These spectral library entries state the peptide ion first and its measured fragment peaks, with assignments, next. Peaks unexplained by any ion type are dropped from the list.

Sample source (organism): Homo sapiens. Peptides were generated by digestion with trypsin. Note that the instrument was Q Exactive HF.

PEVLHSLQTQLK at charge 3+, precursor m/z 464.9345
110.072|100 <Imm-H>
129.102|51 <y1-H2O>
130.087|22 <y1-NH3>
147.113|39 <y1>
199.108|18 <a2>
227.104|24 <b2>
260.199|10 <y2>
288.662|19 <b5^2+>
323.173|11 <b6-H2O^2+>
326.172|17 <b3>
332.178|11 <b6^2+>
439.260|12 <b4>
458.930|9 <prec-H2O^3+>
459.264|9 <prec-NH3^3+>
477.774|17 <y8^2+>
489.306|14 <y4>
600.345|9 <y5-NH3>
617.363|9 <y5>
639.368|7 <y11-H2O^2+>
817.483|20 <y7>
954.549|7 <y8>
Certainty: near certain